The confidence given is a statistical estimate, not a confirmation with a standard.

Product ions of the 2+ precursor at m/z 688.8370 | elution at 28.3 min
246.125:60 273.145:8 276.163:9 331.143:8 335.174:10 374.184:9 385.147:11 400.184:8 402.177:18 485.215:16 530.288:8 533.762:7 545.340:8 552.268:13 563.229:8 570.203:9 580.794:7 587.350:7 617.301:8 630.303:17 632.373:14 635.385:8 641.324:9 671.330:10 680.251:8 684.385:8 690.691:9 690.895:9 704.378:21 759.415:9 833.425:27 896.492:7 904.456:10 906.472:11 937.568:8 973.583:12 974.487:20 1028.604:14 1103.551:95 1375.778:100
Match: C(cam)IGAAAEQIQMGK [very high, 99%]
PTMs: carbamidomethylation on C1 | Chemical formula: C56H97N17O19S2 | Calculated monoisotopic mass: 1375.6588 Da | Precursor mass error: +0.5 ppm | Cleavages seen: 7 of 12 | From protein: 3-oxoacyl-[acyl-carrier-protein] synthase 1 (CCNA_03835, A0A0H3CCM3) | Measured neutral mass: 1375.659 Da | Termini: one end was not made by the enzyme | Residues the ladder does not order: C1-I2, Q8-Q10, M11-K13
Assigned peaks: {"335.174": "y3", "704.378": "y6", "833.425": "y7", "904.456": "y8", "1103.551": "y11", "331.143": "b3", "402.177": "b4", "246.125": "a2", "374.184": "a4", "400.184": "internal AAEQ"}

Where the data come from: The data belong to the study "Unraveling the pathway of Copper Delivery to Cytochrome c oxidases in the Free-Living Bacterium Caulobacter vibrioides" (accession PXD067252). The sample material stems from Caulobacter vibrioides NA1000. The sample: strain: NA1000; material: whole cells. Proteins were digested with trypsin. Measured on timsTOF Pro.